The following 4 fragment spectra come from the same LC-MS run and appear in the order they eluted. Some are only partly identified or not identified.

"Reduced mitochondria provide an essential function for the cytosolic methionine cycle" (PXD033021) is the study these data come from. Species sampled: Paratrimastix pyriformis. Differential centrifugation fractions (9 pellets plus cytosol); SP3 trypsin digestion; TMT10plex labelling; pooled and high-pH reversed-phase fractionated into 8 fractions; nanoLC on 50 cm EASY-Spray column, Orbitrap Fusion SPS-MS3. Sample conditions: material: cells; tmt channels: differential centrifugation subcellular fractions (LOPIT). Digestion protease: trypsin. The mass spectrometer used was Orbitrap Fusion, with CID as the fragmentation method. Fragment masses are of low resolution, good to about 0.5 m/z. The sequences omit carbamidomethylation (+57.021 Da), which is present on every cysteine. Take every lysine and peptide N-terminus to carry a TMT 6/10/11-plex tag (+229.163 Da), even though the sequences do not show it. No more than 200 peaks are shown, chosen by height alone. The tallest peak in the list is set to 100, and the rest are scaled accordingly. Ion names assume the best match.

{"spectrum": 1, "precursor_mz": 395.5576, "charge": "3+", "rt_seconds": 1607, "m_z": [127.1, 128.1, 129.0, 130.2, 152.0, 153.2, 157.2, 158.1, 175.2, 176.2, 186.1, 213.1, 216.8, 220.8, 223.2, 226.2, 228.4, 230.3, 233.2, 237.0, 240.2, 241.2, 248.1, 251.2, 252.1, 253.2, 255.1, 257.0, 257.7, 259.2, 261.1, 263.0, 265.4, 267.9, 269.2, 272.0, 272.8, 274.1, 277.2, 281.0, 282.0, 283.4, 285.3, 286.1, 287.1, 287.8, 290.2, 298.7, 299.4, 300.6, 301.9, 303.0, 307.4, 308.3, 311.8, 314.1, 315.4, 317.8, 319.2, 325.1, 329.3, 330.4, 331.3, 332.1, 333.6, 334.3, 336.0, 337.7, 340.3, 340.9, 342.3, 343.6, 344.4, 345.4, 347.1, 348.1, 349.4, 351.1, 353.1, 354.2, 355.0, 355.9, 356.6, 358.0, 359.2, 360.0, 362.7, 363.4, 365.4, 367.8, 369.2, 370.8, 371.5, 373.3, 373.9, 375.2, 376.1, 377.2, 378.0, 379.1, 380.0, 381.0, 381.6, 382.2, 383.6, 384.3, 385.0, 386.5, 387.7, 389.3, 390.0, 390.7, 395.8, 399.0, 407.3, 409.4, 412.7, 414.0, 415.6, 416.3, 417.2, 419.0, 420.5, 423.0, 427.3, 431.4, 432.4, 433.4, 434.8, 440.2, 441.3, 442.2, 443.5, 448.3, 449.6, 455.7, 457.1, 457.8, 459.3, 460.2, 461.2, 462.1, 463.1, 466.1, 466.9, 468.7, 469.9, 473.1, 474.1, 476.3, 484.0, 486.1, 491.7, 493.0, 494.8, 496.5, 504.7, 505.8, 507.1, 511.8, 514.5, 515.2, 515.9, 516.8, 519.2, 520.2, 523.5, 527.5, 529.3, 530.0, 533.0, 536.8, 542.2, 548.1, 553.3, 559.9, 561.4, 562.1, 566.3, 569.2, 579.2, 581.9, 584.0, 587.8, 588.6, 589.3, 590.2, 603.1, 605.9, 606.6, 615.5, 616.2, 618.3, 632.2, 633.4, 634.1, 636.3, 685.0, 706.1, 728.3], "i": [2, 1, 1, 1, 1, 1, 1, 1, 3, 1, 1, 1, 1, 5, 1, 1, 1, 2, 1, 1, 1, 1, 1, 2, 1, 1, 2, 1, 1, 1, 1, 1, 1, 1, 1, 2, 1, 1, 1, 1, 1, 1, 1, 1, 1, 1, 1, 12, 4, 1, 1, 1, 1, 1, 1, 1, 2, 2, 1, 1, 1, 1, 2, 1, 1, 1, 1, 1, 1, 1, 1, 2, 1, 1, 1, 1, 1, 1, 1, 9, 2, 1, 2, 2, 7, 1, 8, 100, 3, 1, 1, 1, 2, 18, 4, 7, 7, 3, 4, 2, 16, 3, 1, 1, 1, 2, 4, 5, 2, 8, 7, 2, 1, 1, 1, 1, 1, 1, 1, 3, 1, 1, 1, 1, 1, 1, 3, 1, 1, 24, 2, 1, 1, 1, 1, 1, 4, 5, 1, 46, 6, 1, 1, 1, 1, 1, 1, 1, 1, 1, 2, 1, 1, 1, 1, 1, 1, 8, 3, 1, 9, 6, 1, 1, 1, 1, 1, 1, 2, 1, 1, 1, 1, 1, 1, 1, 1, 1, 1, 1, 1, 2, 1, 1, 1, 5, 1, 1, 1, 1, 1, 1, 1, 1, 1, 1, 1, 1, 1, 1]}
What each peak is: y(1) (175.2); y(4)++ (220.8); y(2) (272.0); y(5)++ (298.7); y(6)-H2O++ (354.2); y(6)++ (363.4); b(4)++ (373.3); y(4) (440.2); y(4) M+1 (441.3); b(2) (460.2); b(2) M+1 (461.2); b(7)++ (505.8); b(3) (589.3); b(3) M+1 (590.2)
Sequences that fit:
#1 TEERPAPR - 0.90
Calculated mass: 1183.6512 Da | Mass error: -0.2 ppm | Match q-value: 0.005 | Source protein: Kinesin-associated protein 3 (PAPYR_283, A0ABQ8UZ41) | Species: Paratrimastix pyriformis

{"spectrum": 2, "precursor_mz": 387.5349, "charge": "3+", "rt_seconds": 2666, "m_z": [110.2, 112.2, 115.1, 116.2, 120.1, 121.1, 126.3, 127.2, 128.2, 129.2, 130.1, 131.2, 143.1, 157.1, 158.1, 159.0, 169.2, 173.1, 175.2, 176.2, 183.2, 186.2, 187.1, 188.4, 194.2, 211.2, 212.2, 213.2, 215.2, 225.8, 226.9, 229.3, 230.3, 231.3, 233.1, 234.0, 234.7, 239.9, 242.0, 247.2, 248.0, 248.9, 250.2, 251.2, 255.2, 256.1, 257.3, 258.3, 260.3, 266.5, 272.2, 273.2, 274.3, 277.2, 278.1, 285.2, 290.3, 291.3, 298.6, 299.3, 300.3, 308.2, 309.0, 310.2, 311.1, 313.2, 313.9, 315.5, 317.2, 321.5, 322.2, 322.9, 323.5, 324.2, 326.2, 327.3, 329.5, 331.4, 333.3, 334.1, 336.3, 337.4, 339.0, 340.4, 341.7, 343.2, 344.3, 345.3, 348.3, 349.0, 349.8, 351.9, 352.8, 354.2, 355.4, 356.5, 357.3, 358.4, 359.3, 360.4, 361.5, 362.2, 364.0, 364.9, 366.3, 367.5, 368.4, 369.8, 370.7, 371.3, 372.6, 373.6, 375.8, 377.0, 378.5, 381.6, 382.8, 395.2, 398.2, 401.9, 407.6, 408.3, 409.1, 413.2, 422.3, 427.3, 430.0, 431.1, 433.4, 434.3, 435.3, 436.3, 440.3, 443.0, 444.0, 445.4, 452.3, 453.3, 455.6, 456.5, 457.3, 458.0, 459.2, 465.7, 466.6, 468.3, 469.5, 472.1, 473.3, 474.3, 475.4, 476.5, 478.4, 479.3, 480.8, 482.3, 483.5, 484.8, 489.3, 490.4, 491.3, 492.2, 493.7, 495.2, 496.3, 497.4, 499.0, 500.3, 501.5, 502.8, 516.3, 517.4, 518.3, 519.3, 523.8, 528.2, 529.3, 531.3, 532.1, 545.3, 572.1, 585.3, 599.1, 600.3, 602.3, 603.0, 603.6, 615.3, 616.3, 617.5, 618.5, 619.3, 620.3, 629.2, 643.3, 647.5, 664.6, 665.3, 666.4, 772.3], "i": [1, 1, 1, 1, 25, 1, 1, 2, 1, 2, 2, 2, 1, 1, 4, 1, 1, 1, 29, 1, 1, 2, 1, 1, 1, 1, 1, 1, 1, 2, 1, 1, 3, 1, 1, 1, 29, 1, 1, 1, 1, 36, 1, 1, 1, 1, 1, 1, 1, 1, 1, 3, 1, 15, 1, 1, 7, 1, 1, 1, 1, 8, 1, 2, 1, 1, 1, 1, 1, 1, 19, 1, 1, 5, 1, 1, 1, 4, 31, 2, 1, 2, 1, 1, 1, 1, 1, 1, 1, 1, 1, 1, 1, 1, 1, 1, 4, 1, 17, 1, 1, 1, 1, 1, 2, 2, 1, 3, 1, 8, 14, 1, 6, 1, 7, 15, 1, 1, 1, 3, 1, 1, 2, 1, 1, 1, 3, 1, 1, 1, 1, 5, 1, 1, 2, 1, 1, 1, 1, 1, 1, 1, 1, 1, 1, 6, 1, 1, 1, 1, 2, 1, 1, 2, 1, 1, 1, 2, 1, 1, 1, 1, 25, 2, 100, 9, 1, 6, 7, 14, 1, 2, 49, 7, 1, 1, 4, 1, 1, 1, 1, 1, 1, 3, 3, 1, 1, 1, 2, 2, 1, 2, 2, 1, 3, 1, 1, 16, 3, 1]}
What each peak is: imm F (120.1); y(1)-NH3 (158.1); y(1) (175.2); b(2)++ (248.9); b(3)++ (322.2); a(1) (331.4); y(5)++ (333.3); b(1) (359.3); b(1) M+1 (360.4); precursor-H2O+++ (381.6); y(6)++ (401.9); a(2) (468.3); b(6)++ (493.7); b(2) (496.3); b(2) M+1 (497.4); y(4)-H2O (500.3); y(4) (518.3); y(4) M+1 (519.3); b(3) (643.3); y(5) (665.3); y(5) M+1 (666.4)
Sequences that fit:
#1 EHFDEVR - 0.50

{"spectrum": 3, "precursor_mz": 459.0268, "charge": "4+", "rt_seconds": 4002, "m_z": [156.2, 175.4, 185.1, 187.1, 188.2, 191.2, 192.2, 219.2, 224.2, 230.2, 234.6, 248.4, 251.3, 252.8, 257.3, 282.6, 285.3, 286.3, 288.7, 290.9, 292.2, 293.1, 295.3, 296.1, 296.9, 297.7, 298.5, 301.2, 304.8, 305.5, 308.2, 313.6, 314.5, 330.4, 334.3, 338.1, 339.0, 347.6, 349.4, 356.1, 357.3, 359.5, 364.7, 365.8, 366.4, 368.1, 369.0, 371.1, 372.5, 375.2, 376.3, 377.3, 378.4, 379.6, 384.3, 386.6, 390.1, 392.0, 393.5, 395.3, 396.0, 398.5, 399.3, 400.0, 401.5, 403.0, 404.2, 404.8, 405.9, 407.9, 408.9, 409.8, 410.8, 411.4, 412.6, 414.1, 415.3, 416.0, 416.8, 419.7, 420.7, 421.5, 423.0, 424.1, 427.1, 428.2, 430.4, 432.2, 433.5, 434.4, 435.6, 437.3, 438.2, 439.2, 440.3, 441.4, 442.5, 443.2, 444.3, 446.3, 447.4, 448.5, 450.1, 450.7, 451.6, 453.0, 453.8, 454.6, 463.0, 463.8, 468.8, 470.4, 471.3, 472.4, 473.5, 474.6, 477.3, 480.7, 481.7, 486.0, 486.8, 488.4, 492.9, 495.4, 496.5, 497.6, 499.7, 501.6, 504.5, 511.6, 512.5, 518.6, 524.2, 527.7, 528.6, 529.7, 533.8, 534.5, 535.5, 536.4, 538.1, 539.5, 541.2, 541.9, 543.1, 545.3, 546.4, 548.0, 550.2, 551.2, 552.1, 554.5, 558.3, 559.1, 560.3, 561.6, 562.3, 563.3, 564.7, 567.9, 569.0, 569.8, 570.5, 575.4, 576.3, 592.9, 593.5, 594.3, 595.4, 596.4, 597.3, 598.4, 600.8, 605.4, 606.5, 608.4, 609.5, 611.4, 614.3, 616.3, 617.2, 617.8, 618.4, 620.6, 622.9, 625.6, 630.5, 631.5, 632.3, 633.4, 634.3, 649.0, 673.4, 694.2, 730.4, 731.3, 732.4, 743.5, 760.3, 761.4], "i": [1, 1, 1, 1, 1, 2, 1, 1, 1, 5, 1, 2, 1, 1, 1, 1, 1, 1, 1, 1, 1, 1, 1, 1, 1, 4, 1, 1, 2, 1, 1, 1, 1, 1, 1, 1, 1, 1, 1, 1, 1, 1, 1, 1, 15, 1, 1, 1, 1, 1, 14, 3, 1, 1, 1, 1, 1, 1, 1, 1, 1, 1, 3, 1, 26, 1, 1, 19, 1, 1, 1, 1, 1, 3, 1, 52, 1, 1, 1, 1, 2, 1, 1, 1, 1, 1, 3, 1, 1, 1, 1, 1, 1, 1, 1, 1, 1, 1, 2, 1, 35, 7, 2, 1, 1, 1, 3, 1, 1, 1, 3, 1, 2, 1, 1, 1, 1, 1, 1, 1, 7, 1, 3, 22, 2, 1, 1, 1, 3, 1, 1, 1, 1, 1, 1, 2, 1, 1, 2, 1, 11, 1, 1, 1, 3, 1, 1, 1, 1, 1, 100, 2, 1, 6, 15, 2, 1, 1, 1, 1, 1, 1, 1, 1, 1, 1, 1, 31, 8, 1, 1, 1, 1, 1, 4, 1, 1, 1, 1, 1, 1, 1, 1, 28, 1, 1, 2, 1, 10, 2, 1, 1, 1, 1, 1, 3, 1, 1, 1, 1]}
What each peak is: y(3)++ (297.7); y(4)++ (366.4); y(1) (376.3); y(1) M+1 (377.3); y(6)+++ (401.5); b(7)+++ (414.1); y(2) (447.4); y(2) M+1 (448.5); b(5)++ (495.4); b(6)++ (552.1); y(3) (594.3); y(3) M+1 (595.4); b(7)++ (620.6); b(4) (632.3); b(4) M+1 (633.4); y(4) (731.3); y(4) M+1 (732.4)
Sequences that fit:
#1 AESDKIHFAK - 0.90
Calculated mass: 1832.0765 Da | Mass error: +0.9 ppm | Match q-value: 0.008 | Source protein: 60S ribosomal protein L5 (PAPYR_5505, A0ABQ8UHN3) | Species: Paratrimastix pyriformis

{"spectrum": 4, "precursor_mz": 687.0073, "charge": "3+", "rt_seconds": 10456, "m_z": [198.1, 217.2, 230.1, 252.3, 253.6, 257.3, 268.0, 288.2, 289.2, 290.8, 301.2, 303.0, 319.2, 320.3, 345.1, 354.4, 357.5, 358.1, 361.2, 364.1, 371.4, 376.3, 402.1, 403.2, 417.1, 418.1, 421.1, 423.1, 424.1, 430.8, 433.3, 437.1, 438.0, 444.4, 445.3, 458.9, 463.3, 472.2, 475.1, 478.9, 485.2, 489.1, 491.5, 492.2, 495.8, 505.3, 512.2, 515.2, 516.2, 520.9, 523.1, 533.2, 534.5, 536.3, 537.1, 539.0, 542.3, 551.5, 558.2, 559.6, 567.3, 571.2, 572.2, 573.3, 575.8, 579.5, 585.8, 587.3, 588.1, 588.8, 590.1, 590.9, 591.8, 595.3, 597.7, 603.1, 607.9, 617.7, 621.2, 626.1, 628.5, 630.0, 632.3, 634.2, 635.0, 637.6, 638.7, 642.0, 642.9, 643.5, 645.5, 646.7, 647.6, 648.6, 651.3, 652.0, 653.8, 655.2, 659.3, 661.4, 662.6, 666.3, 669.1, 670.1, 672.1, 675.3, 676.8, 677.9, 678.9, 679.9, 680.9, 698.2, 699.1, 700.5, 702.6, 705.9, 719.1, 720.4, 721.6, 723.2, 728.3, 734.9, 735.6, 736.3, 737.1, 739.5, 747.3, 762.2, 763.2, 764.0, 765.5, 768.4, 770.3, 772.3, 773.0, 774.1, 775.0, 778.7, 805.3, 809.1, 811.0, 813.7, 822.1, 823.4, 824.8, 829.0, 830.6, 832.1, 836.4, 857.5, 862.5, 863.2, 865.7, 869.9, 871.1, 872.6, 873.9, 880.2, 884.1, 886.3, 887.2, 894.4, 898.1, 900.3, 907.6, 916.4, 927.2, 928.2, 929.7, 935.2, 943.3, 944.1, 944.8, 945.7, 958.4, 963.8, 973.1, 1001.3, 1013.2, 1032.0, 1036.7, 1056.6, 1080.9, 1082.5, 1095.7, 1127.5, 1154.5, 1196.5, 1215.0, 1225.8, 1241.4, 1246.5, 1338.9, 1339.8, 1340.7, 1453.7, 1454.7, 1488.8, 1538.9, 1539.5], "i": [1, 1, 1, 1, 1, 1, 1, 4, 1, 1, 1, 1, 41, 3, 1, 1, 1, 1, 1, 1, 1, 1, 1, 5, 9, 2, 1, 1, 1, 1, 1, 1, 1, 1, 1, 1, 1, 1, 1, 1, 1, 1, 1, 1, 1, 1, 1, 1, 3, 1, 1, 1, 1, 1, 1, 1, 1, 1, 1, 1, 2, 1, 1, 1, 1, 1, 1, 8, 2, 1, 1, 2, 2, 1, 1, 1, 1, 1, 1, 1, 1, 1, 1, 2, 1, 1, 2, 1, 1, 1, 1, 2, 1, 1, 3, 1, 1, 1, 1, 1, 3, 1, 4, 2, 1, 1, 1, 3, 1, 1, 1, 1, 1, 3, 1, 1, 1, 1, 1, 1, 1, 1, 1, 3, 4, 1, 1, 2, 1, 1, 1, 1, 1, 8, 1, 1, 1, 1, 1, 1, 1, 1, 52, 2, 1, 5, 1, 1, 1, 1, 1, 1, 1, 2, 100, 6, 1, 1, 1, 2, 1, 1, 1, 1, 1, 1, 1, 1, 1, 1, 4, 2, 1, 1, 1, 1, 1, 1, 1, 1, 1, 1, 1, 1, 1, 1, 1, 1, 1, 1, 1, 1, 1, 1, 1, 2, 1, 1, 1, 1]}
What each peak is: no assignments
Sequences that fit: none found